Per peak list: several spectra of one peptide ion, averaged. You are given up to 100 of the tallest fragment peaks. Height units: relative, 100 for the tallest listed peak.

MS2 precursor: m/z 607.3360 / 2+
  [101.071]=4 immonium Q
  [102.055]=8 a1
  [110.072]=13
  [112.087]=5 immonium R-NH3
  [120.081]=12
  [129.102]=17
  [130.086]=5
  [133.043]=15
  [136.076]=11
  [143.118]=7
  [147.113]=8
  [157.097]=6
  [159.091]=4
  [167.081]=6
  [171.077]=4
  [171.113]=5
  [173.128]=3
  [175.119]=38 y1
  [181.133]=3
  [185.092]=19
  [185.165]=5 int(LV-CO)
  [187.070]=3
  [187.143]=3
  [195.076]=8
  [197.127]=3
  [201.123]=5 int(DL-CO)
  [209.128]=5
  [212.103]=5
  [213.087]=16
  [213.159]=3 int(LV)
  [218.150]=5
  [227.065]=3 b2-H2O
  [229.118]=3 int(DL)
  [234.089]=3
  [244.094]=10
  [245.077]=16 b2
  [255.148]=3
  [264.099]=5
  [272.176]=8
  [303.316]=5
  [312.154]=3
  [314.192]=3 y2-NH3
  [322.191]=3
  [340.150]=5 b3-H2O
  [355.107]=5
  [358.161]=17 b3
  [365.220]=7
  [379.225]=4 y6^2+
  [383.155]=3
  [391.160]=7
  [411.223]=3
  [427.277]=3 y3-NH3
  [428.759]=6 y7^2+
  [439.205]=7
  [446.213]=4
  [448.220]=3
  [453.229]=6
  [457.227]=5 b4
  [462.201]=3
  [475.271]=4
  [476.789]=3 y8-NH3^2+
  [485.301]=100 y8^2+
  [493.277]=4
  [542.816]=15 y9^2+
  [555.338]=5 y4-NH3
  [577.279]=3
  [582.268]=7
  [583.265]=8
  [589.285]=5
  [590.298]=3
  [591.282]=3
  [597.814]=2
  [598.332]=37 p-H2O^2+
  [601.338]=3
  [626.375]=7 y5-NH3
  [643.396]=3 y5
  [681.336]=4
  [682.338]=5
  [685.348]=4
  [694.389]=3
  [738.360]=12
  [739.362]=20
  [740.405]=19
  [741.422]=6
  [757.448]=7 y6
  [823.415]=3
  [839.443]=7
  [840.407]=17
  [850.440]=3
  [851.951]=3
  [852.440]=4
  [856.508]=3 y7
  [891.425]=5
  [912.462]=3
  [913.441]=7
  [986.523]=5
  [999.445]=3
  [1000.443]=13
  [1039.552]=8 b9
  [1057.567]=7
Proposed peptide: EDLVNAQIRR
Estimated confidence: 0.99
Formula: C50H88N18O17
Calculated monoisotopic mass: 1212.6575 Da
Order not shown by the fragments: A6-R9

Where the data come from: Sample from Escherichia coli. Dissociation method: HCD.